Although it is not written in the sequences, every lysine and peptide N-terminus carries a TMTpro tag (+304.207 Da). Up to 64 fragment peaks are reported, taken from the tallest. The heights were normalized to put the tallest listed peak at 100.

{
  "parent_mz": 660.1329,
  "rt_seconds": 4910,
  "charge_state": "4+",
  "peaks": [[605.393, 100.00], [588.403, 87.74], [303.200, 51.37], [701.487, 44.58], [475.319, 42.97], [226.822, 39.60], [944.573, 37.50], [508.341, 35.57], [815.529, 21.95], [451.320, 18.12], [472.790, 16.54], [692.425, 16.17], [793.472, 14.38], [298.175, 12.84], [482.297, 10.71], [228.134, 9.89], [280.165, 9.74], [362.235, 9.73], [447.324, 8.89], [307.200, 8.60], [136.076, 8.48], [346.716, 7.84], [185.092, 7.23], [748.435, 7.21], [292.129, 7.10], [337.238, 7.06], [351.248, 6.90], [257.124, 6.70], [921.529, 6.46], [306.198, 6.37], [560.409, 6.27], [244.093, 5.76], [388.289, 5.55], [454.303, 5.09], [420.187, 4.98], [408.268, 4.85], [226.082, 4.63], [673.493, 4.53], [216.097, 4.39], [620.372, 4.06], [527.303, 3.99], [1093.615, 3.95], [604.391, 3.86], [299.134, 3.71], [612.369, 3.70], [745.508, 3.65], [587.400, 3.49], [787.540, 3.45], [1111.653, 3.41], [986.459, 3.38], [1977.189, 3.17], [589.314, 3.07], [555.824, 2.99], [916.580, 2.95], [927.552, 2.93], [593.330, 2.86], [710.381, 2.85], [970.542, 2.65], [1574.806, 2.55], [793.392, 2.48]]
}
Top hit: GIILNEPSLIAYQQTSPGK
Confidence in the match: high, 99%
Calculated mass: 2636.5034 Da
Mass error: -0.4 ppm
Bond coverage: 12 of 18
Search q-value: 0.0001
Source protein: Cell shape-determining protein MreB (mreB, Q6MMA0)
Precursor neutral mass: 2636.502 Da
Order not shown by the fragments: P7-Q13
Peak annotations: 451.320 is y1 | 508.341 is y2 | 605.393 is y3 | 303.200 is y3^2 | 692.425 is y4 | 346.716 is y4^2 | 793.472 is y5 | 921.529 is y6 | 362.235 is b1 | 475.319 is b2 | 588.403 is b3 | 701.487 is b4 | 815.529 is b5 | 944.573 is b6 | 927.552 is b6-17 | 447.324 is a2 | 560.409 is a3 | 673.493 is a4 | 787.540 is a5 | 916.580 is a6 | 185.092 is internal PS | 216.097 is internal NE-28 | 226.082 is internal NE-18 | 228.134 is internal LN | 244.093 is internal NE | 257.124 is internal QQ | 280.165 is internal PSL-18 | 292.129 is internal YQ | 298.175 is internal PSL | 420.187 is internal YQQ | 454.303 is internal IILN | 482.297 is internal PSLIA | 136.076 is immonium Y

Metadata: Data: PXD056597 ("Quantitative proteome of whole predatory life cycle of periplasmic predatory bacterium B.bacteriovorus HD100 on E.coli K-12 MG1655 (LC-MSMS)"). The sample derives from Bdellovibrio bacteriovorus HD100. The peptides result from digestion with trypsin. The instrument in this experiment was Orbitrap Fusion Lumos.